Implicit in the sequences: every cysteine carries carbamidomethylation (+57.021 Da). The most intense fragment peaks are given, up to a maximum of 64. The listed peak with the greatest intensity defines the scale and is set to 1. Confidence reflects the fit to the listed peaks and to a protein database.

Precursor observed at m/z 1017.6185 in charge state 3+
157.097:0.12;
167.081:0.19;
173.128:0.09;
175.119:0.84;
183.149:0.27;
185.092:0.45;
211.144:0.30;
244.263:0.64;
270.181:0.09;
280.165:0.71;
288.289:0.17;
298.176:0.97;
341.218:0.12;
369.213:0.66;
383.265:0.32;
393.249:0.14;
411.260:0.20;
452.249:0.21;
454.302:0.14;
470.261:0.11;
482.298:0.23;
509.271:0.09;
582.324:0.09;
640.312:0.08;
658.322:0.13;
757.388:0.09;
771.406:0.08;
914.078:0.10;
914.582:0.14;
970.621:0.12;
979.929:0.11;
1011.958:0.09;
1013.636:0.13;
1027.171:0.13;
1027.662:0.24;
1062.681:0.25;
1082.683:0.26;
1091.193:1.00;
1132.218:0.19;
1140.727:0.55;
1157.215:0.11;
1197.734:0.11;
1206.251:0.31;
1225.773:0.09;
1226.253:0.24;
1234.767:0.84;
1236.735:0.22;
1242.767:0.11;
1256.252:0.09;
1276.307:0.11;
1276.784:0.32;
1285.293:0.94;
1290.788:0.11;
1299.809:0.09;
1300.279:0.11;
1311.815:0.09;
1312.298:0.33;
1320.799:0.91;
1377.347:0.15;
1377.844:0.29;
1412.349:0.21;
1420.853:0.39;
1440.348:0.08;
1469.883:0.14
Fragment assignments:
175.119 y1 +R
914.078 y16++
970.621 y17++ +L
1027.171 y18++ +L
1062.681 y19++ +A
1091.193 y20++ +G
1140.727 y21++ +V
1206.251 y22++ +M
1234.767 y23++ +G
1285.293 y24++ +T
1320.799 y25++ +A
1377.347 y26++ +I
1420.853 y27++ +S
979.929 y28+++ +P
211.144 b2 +IP
298.176 b3 +S
411.260 b4 +I
482.298 b5 +A
771.406 b8 +TGM
1082.683 y20-NH3++
1132.218 y21-NH3++
1197.734 y22-NH3++
1226.253 y23-NH3++
1312.298 y25-NH3++
1412.349 y27-NH3++
280.165 b3-H2O
393.249 b4-H2O
183.149 a2
270.181 a3
383.265 a4
454.302 a5
157.097 int(VG)
167.081 int(PS-H2O)
185.092 int(PS)
341.218 int(VGAL)
369.213 int(PSIA)
470.261 int(PSIAT)
914.582 y16++ M+1
1377.844 y26++ M+1
Possible peptides:
  IPSIATGMVGALLLLLVVALGIGLFMRRR - 90%
Elemental formula: C141H248N38O32S2 | Monoisotopic mass: 3049.8388 Da | Intensity explained: 78% | Bond coverage: 14 of 28 | Observed mass: 3049.834 Da | Order not shown by the fragments: L14-R28

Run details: This one is from Homo sapiens. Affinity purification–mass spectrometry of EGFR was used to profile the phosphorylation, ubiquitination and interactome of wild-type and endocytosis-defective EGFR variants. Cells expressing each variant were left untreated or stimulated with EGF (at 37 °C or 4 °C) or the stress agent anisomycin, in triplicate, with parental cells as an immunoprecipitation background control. Sample conditions: material: cells; genotype: wild type EGFR; extract: EGFR immunoprecipitate; method: AP-MS, Q Exactive. Protein cleavage by trypsin. MS/MS fragmentation: HCD.